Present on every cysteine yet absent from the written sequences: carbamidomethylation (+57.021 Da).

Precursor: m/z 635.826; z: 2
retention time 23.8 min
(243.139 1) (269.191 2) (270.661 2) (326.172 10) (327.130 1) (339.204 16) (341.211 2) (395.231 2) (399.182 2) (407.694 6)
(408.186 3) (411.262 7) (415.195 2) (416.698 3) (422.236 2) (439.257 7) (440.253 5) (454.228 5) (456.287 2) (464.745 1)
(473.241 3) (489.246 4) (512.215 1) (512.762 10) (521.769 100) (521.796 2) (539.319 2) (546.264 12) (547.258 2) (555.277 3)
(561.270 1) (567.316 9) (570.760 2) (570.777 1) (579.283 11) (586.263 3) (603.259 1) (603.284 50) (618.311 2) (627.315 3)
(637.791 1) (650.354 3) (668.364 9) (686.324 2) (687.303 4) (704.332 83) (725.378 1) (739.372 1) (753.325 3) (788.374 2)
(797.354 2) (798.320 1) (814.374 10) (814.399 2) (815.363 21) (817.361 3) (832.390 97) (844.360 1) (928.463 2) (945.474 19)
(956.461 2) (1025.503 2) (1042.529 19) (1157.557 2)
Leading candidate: LDPIQTGGGQER
Conf.: 99%
PTMs: none
Monoisotopic mass: 1269.6313 Da
Intensity explained: 92%
Residues whose order the peaks leave open: G9-R12
Matched peaks:
(243.139 1)[unassigned] (269.191 2)[unassigned] (270.661 2)[unassigned] (326.172 10)[b3] (327.130 1)[unassigned] (339.204 16)[internal PIQ] (341.211 2)[unassigned] (395.231 2)[unassigned] (399.182 2)[unassigned] (407.694 6)[y8-H2O^2+]
(408.186 3)[y8-NH3^2+] (411.262 7)[a4] (415.195 2)[y3-NH3] (416.698 3)[y8^2+] (422.236 2)[unassigned] (439.257 7)[b4] (440.253 5)[internal PIQT] (454.228 5)[internal DPIQ] (456.287 2)[unassigned] (464.745 1)[unassigned]
(473.241 3)[y9^2+] (489.246 4)[y4] (512.215 1)[unassigned] (512.762 10)[y10-H2O^2+] (521.769 100)[y10^2+] (521.796 2)[unassigned] (539.319 2)[a5] (546.264 12)[y5] (547.258 2)[unassigned] (555.277 3)[unassigned]
(561.270 1)[unassigned] (567.316 9)[b5] (570.760 2)[y11-NH3^2+] (570.777 1)[unassigned] (579.283 11)[y11^2+] (586.263 3)[y6-NH3] (603.259 1)[unassigned] (603.284 50)[y6] (618.311 2)[unassigned] (627.315 3)[precursor-NH3^2+]
(637.791 1)[unassigned] (650.354 3)[b6-H2O] (668.364 9)[b6] (686.324 2)[y7-H2O] (687.303 4)[y7-NH3] (704.332 83)[y7] (725.378 1)[b7] (739.372 1)[unassigned] (753.325 3)[unassigned] (788.374 2)[unassigned]
(797.354 2)[unassigned] (798.320 1)[unassigned] (814.374 10)[y8-H2O] (814.399 2)[unassigned] (815.363 21)[y8-NH3] (817.361 3)[unassigned] (832.390 97)[y8] (844.360 1)[unassigned] (928.463 2)[y9-NH3] (945.474 19)[y9]
(956.461 2)[unassigned] (1025.503 2)[y10-NH3] (1042.529 19)[y10] (1157.557 2)[y11]

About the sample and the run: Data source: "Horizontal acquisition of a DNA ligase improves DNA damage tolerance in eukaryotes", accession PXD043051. Biological source: Adineta vaga. The sample: material: whole animal soluble protein extract. Protease used: trypsin. These spectra were measured on timsTOF Pro.